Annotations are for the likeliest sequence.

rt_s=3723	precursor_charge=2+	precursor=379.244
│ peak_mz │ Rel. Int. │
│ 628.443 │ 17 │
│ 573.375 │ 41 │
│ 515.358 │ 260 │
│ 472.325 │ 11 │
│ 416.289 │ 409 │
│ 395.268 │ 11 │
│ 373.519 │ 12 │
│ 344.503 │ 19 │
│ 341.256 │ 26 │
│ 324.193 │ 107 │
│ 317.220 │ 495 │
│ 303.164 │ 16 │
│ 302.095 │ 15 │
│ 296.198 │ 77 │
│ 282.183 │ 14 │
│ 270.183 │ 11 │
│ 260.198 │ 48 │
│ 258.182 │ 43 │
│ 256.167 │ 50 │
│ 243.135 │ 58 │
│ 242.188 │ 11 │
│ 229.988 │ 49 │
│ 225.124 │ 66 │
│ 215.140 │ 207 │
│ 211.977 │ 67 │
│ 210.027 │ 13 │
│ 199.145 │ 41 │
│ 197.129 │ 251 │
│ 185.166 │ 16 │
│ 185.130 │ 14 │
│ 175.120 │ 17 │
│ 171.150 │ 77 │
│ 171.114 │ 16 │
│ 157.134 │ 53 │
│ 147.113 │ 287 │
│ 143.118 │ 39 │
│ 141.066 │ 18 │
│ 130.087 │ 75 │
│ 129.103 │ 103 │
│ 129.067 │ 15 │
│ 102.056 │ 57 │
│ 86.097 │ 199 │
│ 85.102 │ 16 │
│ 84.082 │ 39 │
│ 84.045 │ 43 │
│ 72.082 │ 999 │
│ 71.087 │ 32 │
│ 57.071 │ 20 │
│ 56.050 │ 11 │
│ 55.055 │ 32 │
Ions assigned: 147.113 = y_1 +K | 260.198 = y_2 +L | 317.220 = y_3 +G | 416.289 = y_4 +V | 515.358 = y_5 +V | 258.182 = y_5(2+) | 628.443 = y_6 +L | 243.135 = b_2 +EL | 129.103 = y_1-18 | 130.087 = y_1-17 | 242.188 = y_2-18 | 225.124 = b_2-18 | 324.193 = b_3-18 | 102.056 = a_1 | 215.140 = a_2 | 143.118 = internal GL-28 | 171.114 = internal GL | 171.150 = internal VV-28 | 199.145 = internal VV | 256.167 = internal VVG | 270.183 = internal VGL | 72.082 = imm. V | 84.045 = imm. E-18 | 84.082 = imm. K-17 | 86.097 = imm. L/I
Putative IDs:
1. ELVVGLK (prob. 0.99)
Monoisotopic mass: 756.4745 Da | Cleavages seen: 6 of 6 | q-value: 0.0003 | Neutral mass: 756.473 Da

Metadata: Protein cleavage by trypsin. Data were collected on Q Exactive.